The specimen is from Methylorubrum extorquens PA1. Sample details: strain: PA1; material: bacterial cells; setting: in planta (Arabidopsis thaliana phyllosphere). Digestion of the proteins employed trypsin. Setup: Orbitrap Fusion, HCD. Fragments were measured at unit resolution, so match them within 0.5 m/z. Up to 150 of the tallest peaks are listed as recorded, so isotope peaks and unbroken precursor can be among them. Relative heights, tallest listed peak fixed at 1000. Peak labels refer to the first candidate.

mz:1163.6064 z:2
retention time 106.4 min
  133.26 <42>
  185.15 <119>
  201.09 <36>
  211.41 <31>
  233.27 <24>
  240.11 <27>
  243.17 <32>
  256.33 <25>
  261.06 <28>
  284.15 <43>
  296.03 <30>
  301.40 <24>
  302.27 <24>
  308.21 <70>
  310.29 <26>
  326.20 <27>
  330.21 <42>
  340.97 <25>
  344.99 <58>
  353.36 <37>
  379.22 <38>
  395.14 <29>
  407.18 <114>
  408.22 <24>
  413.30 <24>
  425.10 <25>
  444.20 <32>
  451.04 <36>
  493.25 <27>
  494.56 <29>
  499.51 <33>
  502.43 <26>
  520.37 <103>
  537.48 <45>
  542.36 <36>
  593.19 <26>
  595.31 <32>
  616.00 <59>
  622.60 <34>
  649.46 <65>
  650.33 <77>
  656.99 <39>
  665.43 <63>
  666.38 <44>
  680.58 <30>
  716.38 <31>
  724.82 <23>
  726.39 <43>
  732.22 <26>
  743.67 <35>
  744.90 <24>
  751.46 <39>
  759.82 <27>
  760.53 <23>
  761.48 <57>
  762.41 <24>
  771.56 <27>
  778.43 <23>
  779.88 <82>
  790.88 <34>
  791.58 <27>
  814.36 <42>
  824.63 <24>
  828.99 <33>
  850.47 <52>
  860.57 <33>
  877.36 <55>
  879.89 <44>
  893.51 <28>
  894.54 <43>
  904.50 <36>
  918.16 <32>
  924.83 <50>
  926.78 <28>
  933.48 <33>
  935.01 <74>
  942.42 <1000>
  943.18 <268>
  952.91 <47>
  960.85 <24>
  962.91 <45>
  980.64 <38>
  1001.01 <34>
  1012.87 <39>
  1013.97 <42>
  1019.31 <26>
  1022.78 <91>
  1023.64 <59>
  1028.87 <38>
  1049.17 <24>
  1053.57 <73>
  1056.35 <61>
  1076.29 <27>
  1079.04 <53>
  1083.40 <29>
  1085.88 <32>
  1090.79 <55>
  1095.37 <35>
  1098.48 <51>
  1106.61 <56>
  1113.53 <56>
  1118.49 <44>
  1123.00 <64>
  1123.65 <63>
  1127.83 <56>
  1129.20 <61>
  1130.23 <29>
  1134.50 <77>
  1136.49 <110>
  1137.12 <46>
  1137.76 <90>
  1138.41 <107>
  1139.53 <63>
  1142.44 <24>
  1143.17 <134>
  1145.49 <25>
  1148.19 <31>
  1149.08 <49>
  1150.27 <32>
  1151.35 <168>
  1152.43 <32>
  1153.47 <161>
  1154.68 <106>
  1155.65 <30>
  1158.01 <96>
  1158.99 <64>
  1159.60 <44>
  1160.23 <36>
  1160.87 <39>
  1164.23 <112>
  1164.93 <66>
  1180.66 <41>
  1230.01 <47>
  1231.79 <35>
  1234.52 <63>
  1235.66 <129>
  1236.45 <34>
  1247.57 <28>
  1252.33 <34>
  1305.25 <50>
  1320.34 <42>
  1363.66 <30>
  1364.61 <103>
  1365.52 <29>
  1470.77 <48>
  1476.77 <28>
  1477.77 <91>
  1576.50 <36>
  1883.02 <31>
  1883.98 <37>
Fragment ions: 665.43 is y5+, 1022.78 is y8+, 1137.76 is y9+, 942.42 is y16++, 185.15 is b2+, 751.46 is b7+, 779.88 is y13-H2O++, 256.33 is a3+, 1023.64 is y8+ isotope
Best hit: IAVC[+57.0215]PPLVIEPDEIDTLFER 99%
Modified residues: carbamidomethylation on C4
Chemical formula: C105H168N24O33S
Error: +2.4 ppm
Bonds covered: 6 of 19
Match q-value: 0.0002